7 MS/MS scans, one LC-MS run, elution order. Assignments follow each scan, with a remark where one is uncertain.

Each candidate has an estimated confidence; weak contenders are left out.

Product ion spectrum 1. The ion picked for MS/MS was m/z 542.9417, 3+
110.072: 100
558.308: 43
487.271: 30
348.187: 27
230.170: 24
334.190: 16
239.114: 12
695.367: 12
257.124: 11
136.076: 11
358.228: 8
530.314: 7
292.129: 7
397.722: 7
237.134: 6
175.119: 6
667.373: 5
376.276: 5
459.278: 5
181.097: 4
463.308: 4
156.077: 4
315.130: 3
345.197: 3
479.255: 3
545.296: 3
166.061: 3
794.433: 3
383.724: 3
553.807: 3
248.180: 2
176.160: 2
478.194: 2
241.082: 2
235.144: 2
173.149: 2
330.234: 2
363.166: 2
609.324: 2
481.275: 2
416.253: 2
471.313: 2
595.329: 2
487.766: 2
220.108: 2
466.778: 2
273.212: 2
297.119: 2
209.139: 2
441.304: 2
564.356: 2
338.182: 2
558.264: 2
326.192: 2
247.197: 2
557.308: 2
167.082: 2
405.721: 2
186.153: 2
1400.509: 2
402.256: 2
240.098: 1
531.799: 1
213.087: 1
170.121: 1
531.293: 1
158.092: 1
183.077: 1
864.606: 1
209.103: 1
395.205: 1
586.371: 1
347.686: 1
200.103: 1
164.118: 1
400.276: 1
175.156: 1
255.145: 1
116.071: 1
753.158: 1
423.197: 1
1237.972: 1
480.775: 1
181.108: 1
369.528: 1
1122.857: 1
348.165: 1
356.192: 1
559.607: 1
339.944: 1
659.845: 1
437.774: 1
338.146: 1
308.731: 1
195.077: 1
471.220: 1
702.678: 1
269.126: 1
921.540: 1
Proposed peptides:
1) [+229.1629]-QEAHVYQADVHT (very high, 99%)
Observed mass: 1625.803 Da
Cleavage: one end was not made by the enzyme
Fragment assignments: 257.124 [y2+]; 356.192 [y3+]; 471.220 [y4+]; 358.228 [b1+]; 487.271 [b2+]; 558.308 [b3+]; 695.367 [b4+]; 348.187 [b4++]; 794.433 [b5+]; 397.722 [b5++]; 479.255 [b6++]; 239.114 [y2-H2O+]; 338.182 [y3-H2O+]; 330.234 [a1+]; 459.278 [a2+]; 530.314 [a3+]; 667.373 [a4+]; 181.108 [int(AH-CO)]; 200.103 [int(QA)]; 209.103 [int(AH)]; 209.139 [int(HV-CO)]; 237.134 [int(HV)]; 292.129 [int(YQ)]; 315.130 [int(QAD)]; 338.146 [int(EAH)]; 363.166 [int(YQA)]; 423.197 [int(ADVH)]; 478.194 [int(YQAD)]; 110.072 [imm(H)]; 136.076 [imm(Y)]; 230.170 [tag ion]

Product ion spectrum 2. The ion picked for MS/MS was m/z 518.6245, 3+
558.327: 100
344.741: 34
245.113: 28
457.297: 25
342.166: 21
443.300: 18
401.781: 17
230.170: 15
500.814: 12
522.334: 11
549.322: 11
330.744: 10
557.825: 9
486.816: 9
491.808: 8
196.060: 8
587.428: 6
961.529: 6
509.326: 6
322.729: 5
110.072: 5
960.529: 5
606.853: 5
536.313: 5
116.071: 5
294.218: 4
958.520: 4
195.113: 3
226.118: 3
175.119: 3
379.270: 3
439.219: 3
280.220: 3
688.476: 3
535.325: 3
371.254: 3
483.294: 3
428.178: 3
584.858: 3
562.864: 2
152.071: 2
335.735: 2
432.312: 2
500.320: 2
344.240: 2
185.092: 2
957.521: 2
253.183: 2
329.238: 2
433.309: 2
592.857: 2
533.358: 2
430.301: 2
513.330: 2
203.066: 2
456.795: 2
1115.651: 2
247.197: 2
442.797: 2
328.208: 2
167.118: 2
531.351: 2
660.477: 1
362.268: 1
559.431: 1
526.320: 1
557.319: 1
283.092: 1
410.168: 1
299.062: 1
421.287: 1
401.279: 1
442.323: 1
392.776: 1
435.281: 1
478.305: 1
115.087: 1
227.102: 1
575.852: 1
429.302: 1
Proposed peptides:
1) [+229.1629]-K[+229.1629]TPQSDPPPE (very high, 99%)
Observed mass: 1552.852 Da
Cleavage: one end was not made by the enzyme
Fragment assignments: 245.113 [y2+]; 342.166 [y3+]; 439.219 [y4+]; 587.428 [b1+]; 294.218 [b1++]; 688.476 [b2+]; 344.741 [b2++]; 457.297 [b4++]; 500.814 [b5++]; 1115.651 [b6+]; 558.327 [b6++]; 606.853 [b7++]; 227.102 [y2-H2O+]; 335.735 [b2-H2O++]; 491.808 [b5-H2O++]; 549.322 [b6-H2O++]; 559.431 [a1+]; 660.477 [a2+]; 167.118 [int(PP-CO)]; 195.113 [int(PP)]; 203.066 [int(SD)]; 226.118 [int(PQ)]; 428.178 [int(PQSD)]; 230.170 [tag ion]

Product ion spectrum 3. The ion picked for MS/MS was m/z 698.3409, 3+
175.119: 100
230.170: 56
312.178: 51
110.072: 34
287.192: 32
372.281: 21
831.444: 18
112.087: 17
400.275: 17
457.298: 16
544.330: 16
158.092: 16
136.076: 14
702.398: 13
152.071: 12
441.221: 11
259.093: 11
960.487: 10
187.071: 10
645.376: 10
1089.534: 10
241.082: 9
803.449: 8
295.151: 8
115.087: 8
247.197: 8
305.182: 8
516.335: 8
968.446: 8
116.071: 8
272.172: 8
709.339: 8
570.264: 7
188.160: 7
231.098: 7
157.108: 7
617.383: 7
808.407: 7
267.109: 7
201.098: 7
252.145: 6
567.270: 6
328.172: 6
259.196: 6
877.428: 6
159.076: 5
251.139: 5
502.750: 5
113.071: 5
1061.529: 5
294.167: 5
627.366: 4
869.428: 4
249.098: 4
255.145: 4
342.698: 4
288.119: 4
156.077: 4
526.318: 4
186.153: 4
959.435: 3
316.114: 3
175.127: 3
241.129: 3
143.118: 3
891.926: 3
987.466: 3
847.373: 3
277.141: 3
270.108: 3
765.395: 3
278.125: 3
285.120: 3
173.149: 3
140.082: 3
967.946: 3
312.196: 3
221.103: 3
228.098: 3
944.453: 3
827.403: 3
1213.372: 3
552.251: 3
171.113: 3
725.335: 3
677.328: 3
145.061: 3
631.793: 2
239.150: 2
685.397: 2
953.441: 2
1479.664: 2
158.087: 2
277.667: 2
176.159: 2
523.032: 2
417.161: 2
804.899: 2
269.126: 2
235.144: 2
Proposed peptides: no reliable match
Observed mass: 2092.001 Da

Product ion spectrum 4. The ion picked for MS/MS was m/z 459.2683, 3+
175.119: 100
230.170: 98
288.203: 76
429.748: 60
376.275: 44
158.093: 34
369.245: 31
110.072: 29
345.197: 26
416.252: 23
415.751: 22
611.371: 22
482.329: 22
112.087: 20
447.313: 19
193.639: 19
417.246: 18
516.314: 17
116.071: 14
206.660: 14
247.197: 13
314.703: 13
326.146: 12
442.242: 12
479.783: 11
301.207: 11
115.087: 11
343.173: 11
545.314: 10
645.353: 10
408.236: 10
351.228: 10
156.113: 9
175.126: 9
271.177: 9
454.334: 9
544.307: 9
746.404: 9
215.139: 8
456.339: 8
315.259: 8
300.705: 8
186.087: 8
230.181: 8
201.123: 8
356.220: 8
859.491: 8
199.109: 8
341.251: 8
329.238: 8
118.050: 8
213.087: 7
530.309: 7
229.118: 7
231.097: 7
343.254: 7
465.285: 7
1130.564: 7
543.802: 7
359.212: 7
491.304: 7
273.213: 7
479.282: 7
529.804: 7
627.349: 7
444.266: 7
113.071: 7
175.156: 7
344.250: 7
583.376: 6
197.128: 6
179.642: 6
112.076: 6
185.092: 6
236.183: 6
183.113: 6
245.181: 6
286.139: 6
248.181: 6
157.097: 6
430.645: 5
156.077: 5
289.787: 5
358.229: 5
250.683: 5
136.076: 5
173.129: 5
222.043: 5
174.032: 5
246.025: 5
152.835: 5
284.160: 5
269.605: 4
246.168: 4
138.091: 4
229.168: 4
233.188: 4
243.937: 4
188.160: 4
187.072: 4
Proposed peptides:
1) [+229.1629]-RLETEVELR via the M+2 peak (high, 90%)
Observed mass: 1374.783 Da (M+2 peak)
Fragment assignments: 175.119 [y1+]; 288.203 [y2+]; 417.246 [y3+]; 516.314 [y4+]; 645.353 [y5+]; 746.404 [y6+]; 193.639 [b1++]; 314.703 [b3++]; 429.748 [b5++]; 479.282 [b6++]; 543.802 [b7++]; 158.093 [y1-NH3+]; 271.177 [y2-NH3+]; 627.349 [y5-H2O+]; 482.329 [b2-NH3+]; 611.371 [b3-NH3+]; 356.220 [b4-H2O++]; 112.087 [imm(R-NH3)]; 230.170 [tag ion]; 479.783 [b6++ isotope]; 544.307 [b7++ isotope]

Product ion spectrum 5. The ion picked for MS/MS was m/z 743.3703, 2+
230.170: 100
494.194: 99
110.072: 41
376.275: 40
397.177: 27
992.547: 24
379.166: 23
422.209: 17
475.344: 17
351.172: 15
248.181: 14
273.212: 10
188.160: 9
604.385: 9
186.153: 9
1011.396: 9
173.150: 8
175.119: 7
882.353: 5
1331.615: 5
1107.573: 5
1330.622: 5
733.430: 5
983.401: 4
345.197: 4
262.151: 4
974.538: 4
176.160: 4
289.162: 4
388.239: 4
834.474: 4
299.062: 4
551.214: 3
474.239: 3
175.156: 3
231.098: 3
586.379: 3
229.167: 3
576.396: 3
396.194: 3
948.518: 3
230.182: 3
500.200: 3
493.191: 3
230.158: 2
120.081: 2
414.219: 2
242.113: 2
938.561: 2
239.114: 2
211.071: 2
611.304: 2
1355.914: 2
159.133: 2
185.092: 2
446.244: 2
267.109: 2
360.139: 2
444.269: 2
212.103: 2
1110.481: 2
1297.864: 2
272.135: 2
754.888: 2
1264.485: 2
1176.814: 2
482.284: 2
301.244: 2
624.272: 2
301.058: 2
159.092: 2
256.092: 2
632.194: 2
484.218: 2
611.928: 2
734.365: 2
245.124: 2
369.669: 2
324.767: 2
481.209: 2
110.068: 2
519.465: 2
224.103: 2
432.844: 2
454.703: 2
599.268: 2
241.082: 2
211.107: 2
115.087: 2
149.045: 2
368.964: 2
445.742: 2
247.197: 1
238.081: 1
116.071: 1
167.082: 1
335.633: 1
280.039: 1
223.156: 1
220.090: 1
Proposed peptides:
1) [+229.1629]-C[+45.9877]N[+0.9840]GTTEEVK[+229.1629] (high, 90%)
Observed mass: 1484.726 Da
Fragment assignments: 376.275 [y1+]; 475.344 [y2+]; 604.385 [y3+]; 733.430 [y4+]; 834.474 [y5+]; 992.547 [y7+]; 1107.573 [y8+]; 379.166 [b1+]; 494.194 [b2+]; 551.214 [b3+]; 882.353 [b6+]; 1011.396 [b7+]; 586.379 [y3-H2O+]; 974.538 [y7-H2O+]; 351.172 [a1+]; 983.401 [a7+]; 734.365 [precursor-H2O++]; 360.139 [int(TEE)]; 230.170 [tag ion]

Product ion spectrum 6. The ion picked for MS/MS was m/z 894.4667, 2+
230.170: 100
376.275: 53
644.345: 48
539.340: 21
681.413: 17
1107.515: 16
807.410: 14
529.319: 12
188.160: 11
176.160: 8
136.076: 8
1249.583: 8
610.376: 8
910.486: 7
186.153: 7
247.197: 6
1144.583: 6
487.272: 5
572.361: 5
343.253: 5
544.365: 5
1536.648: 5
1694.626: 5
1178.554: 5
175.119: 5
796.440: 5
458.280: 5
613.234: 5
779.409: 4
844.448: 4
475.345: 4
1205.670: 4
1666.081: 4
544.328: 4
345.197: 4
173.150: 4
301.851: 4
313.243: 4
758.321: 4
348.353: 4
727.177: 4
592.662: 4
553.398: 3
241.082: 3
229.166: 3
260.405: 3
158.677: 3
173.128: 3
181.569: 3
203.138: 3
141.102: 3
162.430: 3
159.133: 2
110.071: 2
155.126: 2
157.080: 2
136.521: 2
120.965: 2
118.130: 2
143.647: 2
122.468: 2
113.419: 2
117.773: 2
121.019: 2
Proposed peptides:
1) [+229.1629]-AK[+100.0160]DYANDAAYK[+229.1629] (high, 90%)
Observed mass: 1786.919 Da
Fragment assignments: 376.275 [y1+]; 539.340 [y2+]; 610.376 [y3+]; 681.413 [y4+]; 796.440 [y5+]; 910.486 [y6+]; 1144.583 [y8+]; 529.319 [b2+]; 644.345 [b3+]; 807.410 [b4+]; 1107.515 [b7+]; 1178.554 [b8+]; 1249.583 [b9+]; 779.409 [y5-NH3+]; 136.076 [imm(Y)]; 230.170 [tag ion]

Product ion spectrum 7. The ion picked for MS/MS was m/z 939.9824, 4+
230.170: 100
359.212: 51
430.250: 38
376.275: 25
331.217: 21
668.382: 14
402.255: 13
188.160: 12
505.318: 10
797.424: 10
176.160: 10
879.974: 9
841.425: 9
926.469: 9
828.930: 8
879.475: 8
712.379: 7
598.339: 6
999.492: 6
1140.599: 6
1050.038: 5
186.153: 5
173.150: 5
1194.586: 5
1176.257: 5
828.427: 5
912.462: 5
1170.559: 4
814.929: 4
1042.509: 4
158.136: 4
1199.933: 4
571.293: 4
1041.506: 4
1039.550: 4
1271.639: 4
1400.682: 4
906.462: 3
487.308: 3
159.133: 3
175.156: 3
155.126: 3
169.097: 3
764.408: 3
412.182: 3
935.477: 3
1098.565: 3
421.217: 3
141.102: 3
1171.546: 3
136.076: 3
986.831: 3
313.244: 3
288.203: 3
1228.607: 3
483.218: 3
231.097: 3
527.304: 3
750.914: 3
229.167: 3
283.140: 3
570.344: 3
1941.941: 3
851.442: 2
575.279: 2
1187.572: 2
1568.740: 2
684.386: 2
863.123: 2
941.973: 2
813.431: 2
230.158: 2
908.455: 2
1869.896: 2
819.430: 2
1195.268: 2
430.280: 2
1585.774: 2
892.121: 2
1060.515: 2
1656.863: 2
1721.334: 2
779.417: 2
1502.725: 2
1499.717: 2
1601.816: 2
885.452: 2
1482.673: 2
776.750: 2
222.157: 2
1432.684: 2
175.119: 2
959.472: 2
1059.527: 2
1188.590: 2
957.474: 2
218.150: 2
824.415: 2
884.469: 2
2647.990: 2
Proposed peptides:
1) [+229.1629]-EAPANEAEEK[+229.1629]EPEDK[+229.1629]EMTLEEYEK[+229.1629] via the M+2 peak (very high, 99%)
Observed mass: 3755.900 Da (M+2 peak)
Fragment assignments: 376.275 [y1+]; 505.318 [y2+]; 668.382 [y3+]; 797.424 [y4+]; 926.469 [y5+]; 1039.550 [y6+]; 1140.599 [y7+]; 1271.639 [y8+]; 1400.682 [y9+]; 879.475 [y10++]; 1050.038 [y13++]; 359.212 [b1+]; 430.250 [b2+]; 527.304 [b3+]; 598.339 [b4+]; 712.379 [b5+]; 841.425 [b6+]; 912.462 [b7+]; 1041.506 [b8+]; 1170.559 [b9+]; 764.408 [b10++]; 1656.863 [b11+]; 828.930 [b11++]; 941.973 [b13++]; 999.492 [b14++]; 986.831 [b20+++]; 487.308 [y2-H2O+]; 779.417 [y4-H2O+]; 908.455 [y5-H2O+]; 331.217 [a1+]; 402.255 [a2+]; 570.344 [a4+]; 684.386 [a5+]; 813.431 [a6+]; 884.469 [a7+]; 141.102 [int(AP-CO)]; 169.097 [int(AP)]; 283.140 [int(PAN)]; 412.182 [int(PANE)]; 483.218 [int(PANEA)]; 828.427 [int(PEDK[+229.1629]E)]; 959.472 [int(PEDK[+229.1629]EM)]; 136.076 [imm(Y)]; 230.170 [tag ion]; 879.974 [y10++ isotope]; 1042.509 [b8+ isotope]

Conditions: Sample from Lathyrus oleraceus subsp. oleraceus. Yellow pea seeds were treated with radio frequency processing and the protein isolate was analysed by TMT-labelled global proteomics. Runs are fractions of two TMT plexes; the mixed conditions are labelled within each run. Recorded for this sample: material: seed protein isolate. Protease for the digest: trypsin. The instrument in this experiment was Q Exactive; ions were fragmented by HCD.